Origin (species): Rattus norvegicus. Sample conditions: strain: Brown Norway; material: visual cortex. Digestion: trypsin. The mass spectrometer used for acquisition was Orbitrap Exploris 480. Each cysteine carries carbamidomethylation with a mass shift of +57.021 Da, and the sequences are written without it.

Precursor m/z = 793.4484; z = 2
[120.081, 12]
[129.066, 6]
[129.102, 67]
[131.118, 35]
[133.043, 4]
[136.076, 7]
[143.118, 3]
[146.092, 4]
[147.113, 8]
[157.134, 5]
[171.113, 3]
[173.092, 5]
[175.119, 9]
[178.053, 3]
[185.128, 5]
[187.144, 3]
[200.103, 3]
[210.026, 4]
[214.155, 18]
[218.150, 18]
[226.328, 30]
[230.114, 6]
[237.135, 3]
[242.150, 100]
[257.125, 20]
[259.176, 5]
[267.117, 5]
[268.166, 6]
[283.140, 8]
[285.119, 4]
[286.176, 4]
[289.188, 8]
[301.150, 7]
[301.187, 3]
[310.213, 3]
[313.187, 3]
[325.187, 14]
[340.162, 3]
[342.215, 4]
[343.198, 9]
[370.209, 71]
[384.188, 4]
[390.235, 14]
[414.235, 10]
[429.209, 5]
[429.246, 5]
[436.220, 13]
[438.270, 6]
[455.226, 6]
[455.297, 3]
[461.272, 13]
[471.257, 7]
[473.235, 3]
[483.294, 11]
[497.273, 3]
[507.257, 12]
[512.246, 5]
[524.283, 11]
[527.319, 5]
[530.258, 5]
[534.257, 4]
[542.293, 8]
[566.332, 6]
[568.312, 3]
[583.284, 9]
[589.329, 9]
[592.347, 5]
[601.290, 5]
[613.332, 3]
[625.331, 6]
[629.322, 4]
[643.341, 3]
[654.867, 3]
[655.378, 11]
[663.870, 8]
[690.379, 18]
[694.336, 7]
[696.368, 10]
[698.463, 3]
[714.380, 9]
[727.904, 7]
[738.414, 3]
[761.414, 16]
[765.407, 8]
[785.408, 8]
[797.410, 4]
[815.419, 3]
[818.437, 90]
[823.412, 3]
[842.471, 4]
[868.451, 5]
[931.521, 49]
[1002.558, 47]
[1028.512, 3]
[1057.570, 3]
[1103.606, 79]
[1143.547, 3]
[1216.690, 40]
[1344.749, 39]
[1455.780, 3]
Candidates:
* IQQLTALGATQATAKA | firm
Modifications: none | Monoisotopic mass: 1584.8835 Da | Mass error: -0.8 ppm | Intensity explained: 66% | Source protein: Prefoldin subunit 5 (Pfdn5, B5DFN4) | Organism: Rattus norvegicus
Assigned peaks:
- y2, 218.150
- y3, 289.188
- y4, 390.235
- y5, 461.272
- y6, 589.329
- y7, 690.379
- y8, 761.414
- y9, 818.437
- y10, 931.521
- y11, 1002.558
- y12, 1103.606
- y13, 1216.690
- y14, 1344.749
- b2, 242.150
- b3, 370.209
- b4, 483.294
- b6, 655.378
- y14-H2O²⁺, 663.870
- y15-NH3, 1455.780
- y15-H2O²⁺, 727.904
- b5-H2O, 566.332
- a2, 214.155
- a3, 342.215
- a4, 455.297
- internal GA, 129.066
- internal LG-CO, 143.118
- internal AL-CO, 157.134
- internal LG, 171.113
- internal TA, 173.092
- internal AL, 185.128
- internal QA, 200.103
- internal TQ, 230.114
- internal QQ, 257.125
- internal LTA-H2O, 268.166
- internal ATQ-H2O, 283.140
- internal LTA, 286.176
- internal ATQ, 301.150
- internal TAK, 301.187
- internal ALGA, 313.187
- internal QLT-H2O, 325.187
- internal QLT, 343.198
- internal QLTA, 414.235
- internal QQLT, 471.257